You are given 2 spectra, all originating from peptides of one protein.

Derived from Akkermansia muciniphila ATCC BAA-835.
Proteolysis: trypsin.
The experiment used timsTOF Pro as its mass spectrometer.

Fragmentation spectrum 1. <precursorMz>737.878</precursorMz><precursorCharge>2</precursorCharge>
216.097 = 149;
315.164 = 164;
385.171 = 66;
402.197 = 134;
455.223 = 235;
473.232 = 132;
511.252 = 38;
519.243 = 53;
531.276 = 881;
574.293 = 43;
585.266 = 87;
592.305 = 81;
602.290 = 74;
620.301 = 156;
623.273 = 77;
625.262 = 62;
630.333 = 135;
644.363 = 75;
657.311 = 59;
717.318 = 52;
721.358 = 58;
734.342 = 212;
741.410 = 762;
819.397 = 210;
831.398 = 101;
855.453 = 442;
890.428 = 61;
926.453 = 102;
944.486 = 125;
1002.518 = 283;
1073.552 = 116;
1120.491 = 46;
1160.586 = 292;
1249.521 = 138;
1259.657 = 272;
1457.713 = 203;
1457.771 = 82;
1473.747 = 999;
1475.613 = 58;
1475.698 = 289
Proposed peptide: SQVSAFNPLPTEGK
ID confidence: 99%
Alternative assignments: none
Peak annotations: {"y5": 531.28, "y6": 644.36, "y7": 741.41, "y8": 855.45, "y9": 1002.52, "y10": 1073.55, "y11": 1160.59, "y12": 1259.66, "y12^2+": 630.33, "b2": 216.10, "b3": 315.16, "b4": 402.20, "b5": 473.23, "b6": 620.30, "b7": 734.34, "b8": 831.40, "b9": 944.49, "b4-NH3": 385.17, "b5-H2O": 455.22, "b6-H2O": 602.29, "b7-NH3": 717.32, "a6": 592.31}

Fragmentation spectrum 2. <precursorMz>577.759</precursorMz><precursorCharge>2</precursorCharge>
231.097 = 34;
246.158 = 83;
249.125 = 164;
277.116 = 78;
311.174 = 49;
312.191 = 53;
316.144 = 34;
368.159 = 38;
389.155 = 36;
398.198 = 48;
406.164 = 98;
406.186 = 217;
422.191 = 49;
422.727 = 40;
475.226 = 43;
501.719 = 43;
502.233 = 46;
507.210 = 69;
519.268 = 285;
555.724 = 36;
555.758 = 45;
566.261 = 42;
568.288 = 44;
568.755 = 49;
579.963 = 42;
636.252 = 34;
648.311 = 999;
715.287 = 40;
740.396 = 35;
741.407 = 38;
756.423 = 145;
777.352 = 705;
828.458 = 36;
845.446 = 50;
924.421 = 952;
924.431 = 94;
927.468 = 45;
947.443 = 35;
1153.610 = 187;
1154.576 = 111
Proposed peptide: TEFEEIC[+57.0215]AR
ID confidence: 99%
Alternative assignments: none
Peak annotations: {"y2": 246.16, "y3": 406.19, "y4": 519.27, "y5": 648.31, "y6": 777.35, "y7": 924.42, "b2": 231.10, "b4": 507.21, "b5": 636.25, "y3-NH3": 389.16, "y5-NH3^2+": 316.14, "parent-H2O^2+": 568.76, "int EF-CO": 249.13, "int EF": 277.12}

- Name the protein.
  Carbamoyl phosphate synthase large chain (carB, B2URJ1).

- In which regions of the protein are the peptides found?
  TEFEEICAR (187-195), SQVSAFNPLPTEGK (922-935).

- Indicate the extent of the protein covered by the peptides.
  23/1067 residues (2%).